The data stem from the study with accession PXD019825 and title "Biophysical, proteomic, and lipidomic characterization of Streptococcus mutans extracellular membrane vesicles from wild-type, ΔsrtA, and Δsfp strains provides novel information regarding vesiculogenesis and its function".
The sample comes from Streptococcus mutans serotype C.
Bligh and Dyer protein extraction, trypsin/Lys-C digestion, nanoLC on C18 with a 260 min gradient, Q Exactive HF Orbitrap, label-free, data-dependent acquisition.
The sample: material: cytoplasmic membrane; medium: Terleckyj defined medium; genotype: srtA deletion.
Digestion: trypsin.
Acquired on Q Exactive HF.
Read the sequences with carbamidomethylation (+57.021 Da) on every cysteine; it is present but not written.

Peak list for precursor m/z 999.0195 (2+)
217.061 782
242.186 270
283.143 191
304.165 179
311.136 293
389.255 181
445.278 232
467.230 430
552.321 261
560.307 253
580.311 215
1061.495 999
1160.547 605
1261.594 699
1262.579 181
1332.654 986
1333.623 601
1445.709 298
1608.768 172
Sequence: IKFYIATVGNNSEDAQVK [99%]
Mods: none | Error: -1.1 ppm | Explained intensity: 69% | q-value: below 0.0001
Fragment ions:
242.186	b2
283.143	int FY-CO
311.136	int FY
389.255	b3
445.278	y4
552.321	b4
560.307	y5
1061.495	y10
1160.547	y11
1261.594	y12
1332.654	y13
1445.709	y14
1608.768	y15